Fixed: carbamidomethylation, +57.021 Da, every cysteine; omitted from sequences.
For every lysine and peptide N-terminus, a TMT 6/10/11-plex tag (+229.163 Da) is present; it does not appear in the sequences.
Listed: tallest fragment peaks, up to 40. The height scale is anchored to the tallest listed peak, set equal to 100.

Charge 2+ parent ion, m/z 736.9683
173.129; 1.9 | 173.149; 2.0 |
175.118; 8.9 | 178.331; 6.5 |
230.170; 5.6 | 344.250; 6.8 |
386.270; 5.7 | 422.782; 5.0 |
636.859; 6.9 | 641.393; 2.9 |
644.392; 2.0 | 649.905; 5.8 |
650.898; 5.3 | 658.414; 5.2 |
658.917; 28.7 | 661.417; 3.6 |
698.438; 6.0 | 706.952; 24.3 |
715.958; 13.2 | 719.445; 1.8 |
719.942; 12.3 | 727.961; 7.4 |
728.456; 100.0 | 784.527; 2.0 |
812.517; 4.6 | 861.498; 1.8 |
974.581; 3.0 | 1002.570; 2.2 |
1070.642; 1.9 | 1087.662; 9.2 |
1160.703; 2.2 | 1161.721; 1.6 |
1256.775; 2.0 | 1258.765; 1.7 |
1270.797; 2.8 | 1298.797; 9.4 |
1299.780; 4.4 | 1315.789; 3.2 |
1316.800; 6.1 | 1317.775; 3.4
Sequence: RLLAEKER
Certainty: 99%
Mods: only the fixed ones
Formula: C59[13C]8H119N17[15N]2O17
Precursor mass error: -1.4 ppm
Bonds covered: 5 of 7
From protein: Prelamin-A/C (LMNA, P02545)
Location: 336-343
Precursor neutral mass: 1471.922 Da
Fragment annotation: 175.118 (y1), 230.170 (tag ion), 386.270 (b1), 641.393 (b7-NH3++), 644.392 (y3-NH3), 649.905 (b7++), 661.417 (y3), 727.961 (precursor-H2O++), 728.456 (precursor-NH3++), 812.517 (b5), 861.498 (y5), 974.581 (y6), 1070.642 (y7-NH3), 1087.662 (y7)

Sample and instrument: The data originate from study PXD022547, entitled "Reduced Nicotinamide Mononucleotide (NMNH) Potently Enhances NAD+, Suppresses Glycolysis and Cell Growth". The sample was obtained from Homo sapiens. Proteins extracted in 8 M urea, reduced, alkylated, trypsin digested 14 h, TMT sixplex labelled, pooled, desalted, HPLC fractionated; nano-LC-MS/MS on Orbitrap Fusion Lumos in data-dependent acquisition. The sample: material: cultured cells. Digestion enzyme: trypsin. Instrument: Orbitrap Fusion Lumos; fragmentation: HCD.